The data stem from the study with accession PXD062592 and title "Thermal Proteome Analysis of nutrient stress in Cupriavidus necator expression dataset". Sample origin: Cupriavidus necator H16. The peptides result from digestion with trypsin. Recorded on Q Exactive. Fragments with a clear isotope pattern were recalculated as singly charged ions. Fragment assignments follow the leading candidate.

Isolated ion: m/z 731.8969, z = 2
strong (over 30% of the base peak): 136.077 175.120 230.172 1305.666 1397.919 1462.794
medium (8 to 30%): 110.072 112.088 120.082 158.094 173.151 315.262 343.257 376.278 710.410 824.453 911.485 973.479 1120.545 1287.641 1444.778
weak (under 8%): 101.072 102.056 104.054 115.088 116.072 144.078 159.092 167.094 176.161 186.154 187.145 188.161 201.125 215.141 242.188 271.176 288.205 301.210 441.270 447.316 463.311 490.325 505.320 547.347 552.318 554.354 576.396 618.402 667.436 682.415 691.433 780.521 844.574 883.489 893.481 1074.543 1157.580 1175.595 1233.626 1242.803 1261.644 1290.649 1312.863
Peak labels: 112.088 is immonium R-NH3, 120.082 is immonium F, 136.077 is immonium Y, 158.094 is y1-NH3, 175.120 is y1, 230.172 is tag ion, 271.176 is y2-NH3, 288.205 is y2, 315.262 is a1, 343.257 is b1, 490.325 is b2, 547.347 is b3, 552.318 is y4, 682.415 is a4, 710.410 is b4, 824.453 is b5, 883.489 is a6, 893.481 is b6-H2O, 911.485 is b6, 973.479 is y8, 1074.543 is b7, 1120.545 is y9, 1157.580 is b8-H2O, 1175.595 is b8, 1462.794 is prec
Peptide: [TMT6plex]-LFGYNSYTIR
Confidence: 0.99
Mods: a TMT 6/10/11-plex tag on the N-terminus | Chemical formula: C66[13C]4H104N15[15N]O18 | Mass error: -1.8 ppm | Intensity explained: 59% | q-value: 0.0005 | Order not fixed by the main ion series: none